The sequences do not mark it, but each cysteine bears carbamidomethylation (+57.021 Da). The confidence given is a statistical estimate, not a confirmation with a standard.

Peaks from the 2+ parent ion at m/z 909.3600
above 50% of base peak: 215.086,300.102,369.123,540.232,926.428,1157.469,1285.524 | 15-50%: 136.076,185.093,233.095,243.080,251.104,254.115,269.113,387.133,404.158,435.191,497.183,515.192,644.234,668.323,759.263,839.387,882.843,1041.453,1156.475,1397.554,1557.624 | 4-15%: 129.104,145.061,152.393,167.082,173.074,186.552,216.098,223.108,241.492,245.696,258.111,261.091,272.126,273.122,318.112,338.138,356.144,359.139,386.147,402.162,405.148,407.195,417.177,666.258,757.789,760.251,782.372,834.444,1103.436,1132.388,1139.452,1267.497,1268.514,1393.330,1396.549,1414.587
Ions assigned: imm. Y 136.08 | int(GS) 145.06 | int(PS-H2O) 167.08 | int(PS) 185.09 | int(SQ) 216.10 | a2 233.10 | b2-H2O 243.08 | y2-H2O 251.10 | int(PSS-H2O) 254.12 | int(QE) 258.11 | b2 261.09 | y2 269.11 | int(PSS) 272.13 | int(GSQ) 273.12 | b3-H2O 300.10 | b3 318.11 | y3-H2O 338.14 | y3 356.14 | b4-H2O 387.13 | int(GSQE) 402.16 | int(MGSQ) 404.16 | b4 405.15 | int(PSSY) 435.19 | b5-H2O 515.19 | y5 540.23 | b6-H2O 644.23 | y6 668.32 | b7-H2O 759.26 | b7-NH3 760.25 | y7 782.37 | y8 839.39 | y9 926.43 | y10 1041.45 | b11-H2O 1132.39 | y11-NH3 1139.45 | y11 1156.48 | y11 iso1 1157.47 | y12-H2O 1267.50 | y12-NH3 1268.51 | y12 1285.52 | y13-NH3 1396.55 | y15 1557.62
ID: [Acetyl]-SMGSQEDDSGNKPSSYS
ID confidence: 0.99
Other contenders: none close
Elemental formula: C71H108N20O34S; Calculated mass: 1816.7058 Da; Share of listed intensity explained: 76%; Backbone bonds with an ion: 13 of 16; From protein: COP9 signalosome complex subunit 3 (COPS3, Q9UNS2); Protein positions: 407-423; Precursor neutral mass: 1816.705 Da; Order not shown by the fragments: S1-M2, P13-S14, Y16-S17

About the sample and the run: Species sampled: Homo sapiens. Peptides were fragmented with HCD.